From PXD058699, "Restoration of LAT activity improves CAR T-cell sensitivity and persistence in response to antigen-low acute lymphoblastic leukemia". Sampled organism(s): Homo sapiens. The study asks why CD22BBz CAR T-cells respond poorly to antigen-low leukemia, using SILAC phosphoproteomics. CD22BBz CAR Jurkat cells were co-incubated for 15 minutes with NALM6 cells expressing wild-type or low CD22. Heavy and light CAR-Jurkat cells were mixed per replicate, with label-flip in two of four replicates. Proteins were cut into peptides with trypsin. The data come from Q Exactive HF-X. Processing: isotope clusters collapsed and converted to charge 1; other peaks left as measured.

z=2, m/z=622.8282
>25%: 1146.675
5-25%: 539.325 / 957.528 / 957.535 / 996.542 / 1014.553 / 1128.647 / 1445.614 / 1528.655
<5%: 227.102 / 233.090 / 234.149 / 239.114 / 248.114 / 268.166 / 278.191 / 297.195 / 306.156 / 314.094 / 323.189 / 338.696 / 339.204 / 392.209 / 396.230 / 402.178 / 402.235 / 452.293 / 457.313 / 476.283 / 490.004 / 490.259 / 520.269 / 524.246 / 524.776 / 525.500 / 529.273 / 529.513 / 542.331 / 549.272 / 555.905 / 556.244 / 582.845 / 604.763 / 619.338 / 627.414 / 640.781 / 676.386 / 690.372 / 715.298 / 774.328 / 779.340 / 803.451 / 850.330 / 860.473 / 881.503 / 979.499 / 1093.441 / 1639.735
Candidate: K(+4)GPGLAVQS(ph)GDK(+4)
Assignment confidence: 99%
Formula: C49H78[2H]8N15O20P; Calculated mass: 1243.6413 Da; Mass error: +0.4 ppm; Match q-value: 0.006; Source protein: RNA-binding protein 14 (RBM14, Q96PK6); Position in protein: 153-164; Protein's organism: Homo sapiens; Neutral mass: 1243.642 Da
Ion assignments: 268.166 internal-PGL | 323.189 y3 | 339.204 internal-PGLA | 392.209 y4-98 | 402.235 y8-98(2+) | 457.313 b5 | 490.259 b10(2+) | 520.269 y5-98 | 619.338 y6-98 | 627.414 b7 | 690.372 y7-98 | 803.451 y8-98 | 860.473 y9-98 | 957.528 y10-98 | 979.499 b10 | 996.542 b11-98 | 1014.553 y11-98